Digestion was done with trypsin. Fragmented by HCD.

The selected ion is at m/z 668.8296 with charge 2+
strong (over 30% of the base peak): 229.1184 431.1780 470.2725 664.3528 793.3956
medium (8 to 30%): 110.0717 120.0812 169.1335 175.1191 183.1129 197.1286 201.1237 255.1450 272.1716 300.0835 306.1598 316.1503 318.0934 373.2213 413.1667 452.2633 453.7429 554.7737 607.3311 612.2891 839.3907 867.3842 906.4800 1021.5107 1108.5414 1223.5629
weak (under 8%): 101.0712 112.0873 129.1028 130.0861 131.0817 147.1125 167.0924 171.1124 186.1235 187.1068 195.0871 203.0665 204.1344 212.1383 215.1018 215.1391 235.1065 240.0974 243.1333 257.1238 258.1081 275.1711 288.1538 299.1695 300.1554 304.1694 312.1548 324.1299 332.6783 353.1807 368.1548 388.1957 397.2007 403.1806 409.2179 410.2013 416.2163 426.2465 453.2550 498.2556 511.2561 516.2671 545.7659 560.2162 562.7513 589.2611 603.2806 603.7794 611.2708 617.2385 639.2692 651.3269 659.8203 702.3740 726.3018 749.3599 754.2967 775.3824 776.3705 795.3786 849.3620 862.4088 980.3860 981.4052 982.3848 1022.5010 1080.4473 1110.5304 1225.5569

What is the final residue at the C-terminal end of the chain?
R, that is, arginine.

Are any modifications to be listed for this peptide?
None.

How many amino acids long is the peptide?
Residue count: 12.

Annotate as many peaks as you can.
175.1191 y1 +R; 272.1716 y2 +P; 373.2213 y3 +T; 470.2725 y4 +P; 607.3311 y5 +H; 664.3528 y6 +G; 332.6783 y6++; 793.3956 y7 +E; 397.2007 y7++; 906.4800 y8 +I; 453.7429 y8++; 1021.5107 y9 +D; 511.2561 y9++; 1108.5414 y10 +S; 554.7737 y10++; 1223.5629 y11 +D; 612.2891 y11++; 229.1184 b2 +ID; 316.1503 b3 +S; 431.1780 b4 +D; 867.3842 b8; 255.1450 y2-NH3; 452.2633 y4-H2O; 775.3824 y7-H2O; 776.3705 y7-NH3; 388.1957 y7-H2O++; 545.7659 y10-H2O++; 603.2806 y11-H2O++; 603.7794 y11-NH3++; 413.1667 b4-H2O; 201.1237 a2; 288.1538 a3; 403.1806 a4; 839.3907 a8; 659.8203 p-H2O++; 167.0924 internal GH-CO; 195.0871 internal GH; 203.0665 internal DS; 215.1391 internal IE-CO; 243.1333 internal IE; 300.0835 internal DSD-H2O; 300.1554 internal IEG; 318.0934 internal DSD; 324.1299 internal EGH; 110.0717 imm H; 112.0873 imm R-NH3

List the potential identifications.
- IDSDIEGHPTPR, very high, 99%

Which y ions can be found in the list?
y1, y2, y3, y4, y5, y6, y7, y8, y9, y10 and y11.